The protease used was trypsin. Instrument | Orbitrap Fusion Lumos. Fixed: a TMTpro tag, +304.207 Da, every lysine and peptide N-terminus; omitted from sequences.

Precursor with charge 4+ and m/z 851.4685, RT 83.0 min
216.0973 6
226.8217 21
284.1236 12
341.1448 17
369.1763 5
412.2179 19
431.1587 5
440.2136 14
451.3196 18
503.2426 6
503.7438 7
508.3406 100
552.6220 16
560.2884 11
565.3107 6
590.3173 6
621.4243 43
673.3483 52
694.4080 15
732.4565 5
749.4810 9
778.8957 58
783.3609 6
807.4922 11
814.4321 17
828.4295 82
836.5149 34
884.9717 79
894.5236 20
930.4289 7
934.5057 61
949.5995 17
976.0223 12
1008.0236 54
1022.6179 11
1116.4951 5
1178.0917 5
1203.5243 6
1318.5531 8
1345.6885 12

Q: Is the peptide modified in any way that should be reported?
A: Yes, specifically oxidation on M15.

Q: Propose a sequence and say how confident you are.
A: DEVRPIDTDPNVLVM[Oxidation]PADGVISQLGK
Conf.: confident, 99%

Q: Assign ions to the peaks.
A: y(2) = 508.3406, b(12)++ = 828.4295, b(13)++ = 884.9717, b(14)++ = 934.5057, b(11)++ = 778.8957, b(15)++ = 1008.0236, b(9)++ = 673.3483, y(3) = 621.4243, y(5) = 836.5149, y(1) = 451.3196, y(6) = 949.5995, internal PADG = 341.1448, internal PADGV = 440.2136, b(9) = 1345.6885, internal PAD = 284.1236, y(4) = 749.4810, internal SQ = 216.0973, b(7)++ = 565.3107, b(19)++ = 1178.0917, y(4)-NH3 = 732.4565, internal M[Oxidation]PAD = 431.1587
Likely also present: FLEISPGSVDSGEFSSGDYVR, charge 3, m/z 851.42; its peaks: b(3) = 694.4080, y(7) = 783.3609, b(4) = 807.4922, b(5) = 894.5236, y(8) = 930.4289, y(10) = 1116.4951, y(11) = 1203.5243, y(12) = 1318.5531